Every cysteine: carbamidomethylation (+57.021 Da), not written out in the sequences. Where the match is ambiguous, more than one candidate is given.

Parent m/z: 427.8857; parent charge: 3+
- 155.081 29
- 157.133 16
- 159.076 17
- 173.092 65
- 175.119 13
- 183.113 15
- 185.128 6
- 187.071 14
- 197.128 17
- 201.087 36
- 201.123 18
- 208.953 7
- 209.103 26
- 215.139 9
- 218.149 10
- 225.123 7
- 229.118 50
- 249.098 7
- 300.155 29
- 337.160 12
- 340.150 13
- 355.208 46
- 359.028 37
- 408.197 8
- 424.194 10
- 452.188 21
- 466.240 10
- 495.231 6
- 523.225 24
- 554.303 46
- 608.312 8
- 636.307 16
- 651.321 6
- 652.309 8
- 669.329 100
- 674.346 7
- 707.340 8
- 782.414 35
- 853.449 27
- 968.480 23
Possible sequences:
* AELDALDAQHAK [high, 99%]
Mods: none; Elemental formula: C54H88N16O20; Calculated monoisotopic mass: 1280.6361 Da; Intensity explained: 73%; Backbone bonds with an ion: 8 of 11; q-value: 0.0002; Measured neutral mass: 1280.635 Da; Order not shown by the fragments: A1-E2, A8-Q9, A11-K12
Marked peaks: 669.329 (y6) | 173.092 (a2) | 229.118 (int. LD) | 355.208 (y3) | 554.303 (y5) | 201.087 (b2) | 782.414 (y7) | 300.155 (int. LDA) | 853.449 (y8) | 209.103 (int. HA) | 968.480 (y9) | 452.188 (int. DAQH) | 201.123 (y2-NH3) | 159.076 (int. DA-CO) | 157.133 (int. AL-CO) | 187.071 (int. DA) | 337.160 (int. AQH) | 466.240 (y4-NH3) | 218.149 (y2) | 652.309 (y6-NH3) | 408.197 (int. AQHA) | 185.128 (int. AL) | 651.321 (y6-H2O)

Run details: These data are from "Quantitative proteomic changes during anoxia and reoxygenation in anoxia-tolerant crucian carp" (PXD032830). Sample conditions: organism: Carassius carassius. Proteolysis: trypsin. Source instrument: Q Exactive.